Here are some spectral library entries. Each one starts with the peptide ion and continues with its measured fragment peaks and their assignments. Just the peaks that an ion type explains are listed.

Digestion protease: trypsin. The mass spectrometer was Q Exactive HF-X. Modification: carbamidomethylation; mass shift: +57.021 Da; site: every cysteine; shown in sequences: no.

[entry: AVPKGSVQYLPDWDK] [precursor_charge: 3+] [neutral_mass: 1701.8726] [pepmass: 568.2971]
[101.07,0.107] (immonium Q)
[129.10,1.000] (y1-H2O)
[130.09,0.148] (y1-NH3)
[136.07,0.483] (immonium Y)
[143.12,0.392] (a2)
[147.11,0.226] (y1)
[159.09,0.124] (immonium W)
[171.11,0.137] (b2)
[262.14,0.054] (y2)
[326.17,0.046] (internal-LPD)
[330.65,0.081] (y5++)
[405.21,0.045] (internal-QYL)
[448.22,0.132] (y3)
[469.28,0.056] (internal-PKGSV)
[514.19,0.111] (internal-PDWD)
[563.25,0.049] (y4)
[597.33,0.206] (internal-PKGSVQ)
[642.28,0.040] (y5-H2O)
[660.30,0.470] (y5)
[767.44,0.063] (b8)
[773.38,0.046] (y6)
[936.44,0.076] (y7)
P(correct): 0.99